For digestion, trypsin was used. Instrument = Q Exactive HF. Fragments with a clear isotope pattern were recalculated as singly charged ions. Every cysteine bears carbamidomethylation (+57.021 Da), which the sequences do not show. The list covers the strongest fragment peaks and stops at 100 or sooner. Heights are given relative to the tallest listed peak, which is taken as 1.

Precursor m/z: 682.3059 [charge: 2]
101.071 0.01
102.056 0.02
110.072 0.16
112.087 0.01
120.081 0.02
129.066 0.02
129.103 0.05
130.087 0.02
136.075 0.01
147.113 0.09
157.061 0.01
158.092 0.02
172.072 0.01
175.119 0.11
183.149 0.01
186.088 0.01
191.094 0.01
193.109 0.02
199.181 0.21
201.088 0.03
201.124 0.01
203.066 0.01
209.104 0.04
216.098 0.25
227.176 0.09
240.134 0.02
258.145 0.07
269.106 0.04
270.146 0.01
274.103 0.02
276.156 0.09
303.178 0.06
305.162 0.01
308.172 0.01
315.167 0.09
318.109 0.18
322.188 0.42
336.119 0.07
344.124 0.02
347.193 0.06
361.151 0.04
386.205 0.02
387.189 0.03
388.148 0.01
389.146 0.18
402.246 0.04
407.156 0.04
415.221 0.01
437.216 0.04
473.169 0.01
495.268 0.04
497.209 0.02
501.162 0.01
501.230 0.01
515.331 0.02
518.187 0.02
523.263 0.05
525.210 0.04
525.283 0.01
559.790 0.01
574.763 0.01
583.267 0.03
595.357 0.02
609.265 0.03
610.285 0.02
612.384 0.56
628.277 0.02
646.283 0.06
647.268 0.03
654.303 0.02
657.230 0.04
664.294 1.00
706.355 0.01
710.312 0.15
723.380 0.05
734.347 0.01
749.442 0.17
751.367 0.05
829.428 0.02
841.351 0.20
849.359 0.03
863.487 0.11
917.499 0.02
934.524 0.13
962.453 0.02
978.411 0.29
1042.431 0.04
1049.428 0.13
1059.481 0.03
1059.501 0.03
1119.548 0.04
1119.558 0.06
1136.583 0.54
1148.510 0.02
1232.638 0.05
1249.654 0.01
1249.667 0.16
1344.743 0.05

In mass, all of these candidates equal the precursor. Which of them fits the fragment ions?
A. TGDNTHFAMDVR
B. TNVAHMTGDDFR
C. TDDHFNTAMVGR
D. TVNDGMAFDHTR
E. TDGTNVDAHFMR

B
Matched b and y ions by option: 3 for A, 15 for B, 1 for C, 4 for D and 2 for E.

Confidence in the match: confident
Ions assigned:
imm(H) 110.072
imm(R-NH3) 112.087
imm(F) 120.081
y1-NH3 158.092
y1 175.119
b2 216.098
int TGD 274.103
y2-NH3 305.162
int VAH 308.172
b3 315.167
y2 322.188
b4 386.205
y3 437.216
a5 495.268
b5 523.263
y10^2 574.763
y5 609.265
b6 654.303
y6 710.312
y7 841.351
y8 978.411
b10 1042.431
y10 1148.510